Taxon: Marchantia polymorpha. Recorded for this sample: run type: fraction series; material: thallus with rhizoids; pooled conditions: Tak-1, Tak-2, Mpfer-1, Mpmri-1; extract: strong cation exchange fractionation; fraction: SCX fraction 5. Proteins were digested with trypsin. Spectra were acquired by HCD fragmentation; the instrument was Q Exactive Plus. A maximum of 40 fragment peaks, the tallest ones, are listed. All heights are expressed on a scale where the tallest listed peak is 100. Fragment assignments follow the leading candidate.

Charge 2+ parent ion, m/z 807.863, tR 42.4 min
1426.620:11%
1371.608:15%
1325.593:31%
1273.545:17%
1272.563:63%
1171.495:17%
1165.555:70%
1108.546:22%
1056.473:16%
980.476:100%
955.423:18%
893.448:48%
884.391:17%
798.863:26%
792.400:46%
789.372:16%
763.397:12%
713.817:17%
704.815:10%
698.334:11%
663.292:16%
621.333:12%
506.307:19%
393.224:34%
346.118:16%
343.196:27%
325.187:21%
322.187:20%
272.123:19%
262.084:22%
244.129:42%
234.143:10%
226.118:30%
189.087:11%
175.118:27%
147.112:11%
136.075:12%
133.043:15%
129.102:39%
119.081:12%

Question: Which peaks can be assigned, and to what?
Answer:
immonium C(cam): 133.04
y1: 175.12
b2: 189.09
internal TC[+57.0215]: 262.08
b3-H2O: 272.12
y2: 322.19
internal C[+57.0215]GQ: 346.12
y3: 393.22
y4: 506.31
y5: 621.33
y12++: 663.29
y13-H2O++: 704.82
y13++: 713.82
y7: 792.40
precursor-H2O++: 798.86
y8: 893.45
y9: 980.48
y10: 1108.55
y11: 1165.56
y12: 1325.59
y13: 1426.62

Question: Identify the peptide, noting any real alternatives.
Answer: TSTC[+57.0215]GQSTGNDIAFR
Match probability: 0.99
Alternatives: none

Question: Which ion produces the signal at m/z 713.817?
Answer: At m/z 713.817: y13++, corresponding to the last 13 residues (TCGQSTGNDIAFR), charge 2+.

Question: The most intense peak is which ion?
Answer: The signal at m/z 980.476 is annotated y9: the last 9 residues (STGNDIAFR), charge 1+.

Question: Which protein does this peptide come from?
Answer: Myb/SANT-like DNA-binding domain-containing protein (AXG93_2035s1550, A0A176VR32), residues 123 to 137.